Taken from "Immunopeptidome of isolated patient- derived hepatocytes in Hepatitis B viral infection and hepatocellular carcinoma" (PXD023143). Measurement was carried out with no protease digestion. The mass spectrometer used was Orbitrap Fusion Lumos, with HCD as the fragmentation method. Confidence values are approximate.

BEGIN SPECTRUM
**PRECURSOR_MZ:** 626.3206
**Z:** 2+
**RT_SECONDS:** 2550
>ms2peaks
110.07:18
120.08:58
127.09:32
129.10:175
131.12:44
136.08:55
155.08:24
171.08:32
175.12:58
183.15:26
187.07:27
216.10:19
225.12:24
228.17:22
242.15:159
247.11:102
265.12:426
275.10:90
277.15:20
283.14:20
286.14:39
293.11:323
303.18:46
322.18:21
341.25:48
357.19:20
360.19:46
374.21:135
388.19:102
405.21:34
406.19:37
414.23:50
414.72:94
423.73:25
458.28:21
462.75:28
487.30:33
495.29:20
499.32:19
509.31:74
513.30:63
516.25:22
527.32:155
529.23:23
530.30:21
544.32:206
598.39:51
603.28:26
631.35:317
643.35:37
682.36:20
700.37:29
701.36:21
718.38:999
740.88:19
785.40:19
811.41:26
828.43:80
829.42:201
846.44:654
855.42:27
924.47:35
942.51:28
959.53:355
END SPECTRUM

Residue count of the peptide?
11 amino acid residues.

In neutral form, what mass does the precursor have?
The value is 1250.627 Da, the product of (m/z − 1.00728) and 2.

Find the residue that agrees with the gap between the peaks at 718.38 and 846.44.
The peaks are 128.06 apart, matching glutamine (Q) with residue mass 128.06.

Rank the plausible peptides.
EYLQSSGLAQR (confidence 99%)

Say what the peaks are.
718.38 y7, 846.44 y8, 265.12 a2, 959.53 y9, 293.11 b2, 631.35 y6, 544.32 y5, 829.42 y8-NH3, 242.15 internal LQ, 374.21 y3, 388.19 b3-H2O, 414.72 y8-H2O^2, 275.10 b2-H2O, 828.43 y8-H2O, 175.12 y1, 136.08 immonium Y, 303.18 y2, 406.19 b3, 405.21 internal YLQ, 487.30 y4, 700.37 y7-H2O, 942.51 y9-NH3, 603.28 b5-H2O, 423.73 y8^2, 516.25 b4-H2O, 701.36 y7-NH3, 357.19 y3-NH3, 277.15 internal YL, 216.10 internal QS

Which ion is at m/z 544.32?
The m/z 544.32 peak is y5, meaning the last 5 residues (GLAQR), charge 1+.

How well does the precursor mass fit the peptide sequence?
The computed m/z is 626.3200; the error is therefore +0.9 ppm.